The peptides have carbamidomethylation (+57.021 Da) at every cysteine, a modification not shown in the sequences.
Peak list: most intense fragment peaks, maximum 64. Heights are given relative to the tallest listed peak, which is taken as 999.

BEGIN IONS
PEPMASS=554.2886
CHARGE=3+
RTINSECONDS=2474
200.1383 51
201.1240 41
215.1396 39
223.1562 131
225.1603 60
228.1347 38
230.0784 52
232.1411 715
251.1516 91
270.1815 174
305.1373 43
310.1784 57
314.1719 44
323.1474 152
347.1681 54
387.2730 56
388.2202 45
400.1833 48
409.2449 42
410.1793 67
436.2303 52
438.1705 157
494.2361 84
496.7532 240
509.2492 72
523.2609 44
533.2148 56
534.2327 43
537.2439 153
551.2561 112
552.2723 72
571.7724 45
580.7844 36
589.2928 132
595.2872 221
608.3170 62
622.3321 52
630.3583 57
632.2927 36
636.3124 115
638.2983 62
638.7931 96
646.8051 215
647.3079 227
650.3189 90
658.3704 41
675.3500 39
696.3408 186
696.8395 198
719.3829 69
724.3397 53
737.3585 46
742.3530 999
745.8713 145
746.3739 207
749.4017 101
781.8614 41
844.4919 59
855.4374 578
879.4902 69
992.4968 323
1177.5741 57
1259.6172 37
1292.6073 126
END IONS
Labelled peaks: 223.1562 = internal HI-CO; 232.1411 = y2; 251.1516 = internal HI; 270.1815 = b3; 314.1719 = internal VVN[+0.9840]; 323.1474 = internal GQH; 347.1681 = y3; 400.1833 = internal VN[+0.9840]GQ; 436.2303 = internal GQHI; 438.1705 = internal N[+0.9840]GQH; 494.2361 = y4; 496.7532 = y8++; 552.2723 = y9-NH3++; 580.7844 = y10-NH3++; 589.2928 = y10++; 595.2872 = y5; 638.2983 = y11-NH3++; 646.8051 = y11++; 647.3079 = y11++ iso1; 696.3408 = y12++; 696.8395 = y12++ iso1; 724.3397 = y6-H2O; 737.3585 = y13-NH3++; 742.3530 = y6; 745.8713 = y13++; 746.3739 = y13++ iso1; 855.4374 = y7; 992.4968 = y8; 1177.5741 = y10; 1292.6073 = y11
Peptide call: AVVVN[+0.9840]GQHIFTFDGR (confident)
Modified residues: deamidation on N5
Mass error: +4.2 ppm
Explained intensity: 74%
Bonds covered: 11 of 14
Protein's organism: Galleria mellonella
Neutral mass: 1659.844 Da

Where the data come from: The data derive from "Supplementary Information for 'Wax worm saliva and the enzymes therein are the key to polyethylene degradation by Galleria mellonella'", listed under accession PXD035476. The analysed material came from Galleria mellonella. The sample: material: saliva; time: larva; medium: beeswax. Digestion enzyme: trypsin. Acquired on Q Exactive HF.